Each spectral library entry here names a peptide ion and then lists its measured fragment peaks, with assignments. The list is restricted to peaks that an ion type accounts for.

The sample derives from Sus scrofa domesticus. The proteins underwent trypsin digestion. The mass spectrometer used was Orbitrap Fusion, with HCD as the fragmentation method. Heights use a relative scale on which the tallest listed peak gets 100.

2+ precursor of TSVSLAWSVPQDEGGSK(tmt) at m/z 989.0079
[
159.091(9) [immonium W]
189.087(4) [b2]
230.170(69) [whole tag]
256.129(4) [internal-SVS-H2O]
270.144(8) [b3-H2O]
272.160(6) [internal-SLA]
274.139(3) [internal-SVS]
284.160(3) [internal-SVP]
357.176(8) [b4-H2O]
375.187(6) [b4]
376.275(37) [y1]
463.308(5) [y2]
470.260(5) [b5-H2O]
520.328(6) [y3]
523.767(3) [y8++]
541.298(7) [b6-H2O]
559.307(3) [b6]
577.350(29) [y4]
688.382(9) [y5-H2O]
706.392(22) [y5]
821.418(13) [y6]
932.447(4) [y7-NH3]
1046.529(100) [y8]
1145.601(8) [y9]
1232.630(10) [y10]
]
Est. probability: 0.99

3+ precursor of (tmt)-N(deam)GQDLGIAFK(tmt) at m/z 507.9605
[
120.081(23) [immonium F]
143.118(12) [internal-LG-CO]
157.133(2) [internal-IA-CO]
171.113(3) [internal-LG]
185.128(2) [internal-IA]
230.170(42) [whole tag]
242.150(1) [internal-GIA]
262.175(2) [y2++]
345.197(30) [b1]
359.248(2) [y1-NH3]
376.275(68) [y1]
402.218(6) [b2]
502.282(4) [p-NH3+++]
513.251(1) [b3-NH3]
523.344(61) [y2]
530.277(12) [b3]
594.380(65) [y3]
627.292(3) [b4-H2O]
628.283(2) [b4-NH3]
645.303(100) [b4]
707.465(4) [y4]
730.392(4) [a5]
758.387(15) [b5]
764.485(9) [y5]
787.413(7) [a6]
797.396(3) [b6-H2O]
815.408(91) [b6]
900.499(3) [a7]
928.492(3) [b7]
]
Est. probability: 0.99